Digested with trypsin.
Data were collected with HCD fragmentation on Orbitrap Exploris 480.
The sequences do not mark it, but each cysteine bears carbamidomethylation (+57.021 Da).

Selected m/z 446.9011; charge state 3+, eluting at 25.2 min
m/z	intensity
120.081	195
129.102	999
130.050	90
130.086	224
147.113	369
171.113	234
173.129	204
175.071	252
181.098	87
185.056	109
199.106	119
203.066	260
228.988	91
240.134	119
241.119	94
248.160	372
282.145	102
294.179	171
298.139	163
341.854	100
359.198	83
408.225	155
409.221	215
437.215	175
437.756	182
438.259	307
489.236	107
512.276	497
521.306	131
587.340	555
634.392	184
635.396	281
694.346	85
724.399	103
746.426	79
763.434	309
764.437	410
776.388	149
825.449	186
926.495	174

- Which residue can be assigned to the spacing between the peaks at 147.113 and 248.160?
  Difference 101.047, in line with threonine (T) (residue mass 101.048).

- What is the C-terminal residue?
  The residue is lysine (K).

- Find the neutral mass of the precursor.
  The m/z less the proton mass (1.00728), all multiplied by 3, is 1337.681 Da.

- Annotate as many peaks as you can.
  * 129.10 = y1-H2O
* 130.09 = y1-NH3
* 147.11 = y1
* 171.11 = PT-CO internal
* 175.07 = a2
* 181.10 = PT-H2O internal
* 185.06 = b2-H2O
* 199.11 = PT internal
* 203.07 = b2
* 248.16 = y2
* 298.14 = b3-H2O
* 341.85 = y9^3
* 359.20 = y3-H2O
* 437.22 = PTTH internal
* 512.28 = y9^2
* 587.34 = y5
* 724.40 = y6
* 825.45 = y7
* 926.50 = y8

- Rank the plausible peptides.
  DSIPTTHPIETK
Match confidence: almost certain
Close rivals: none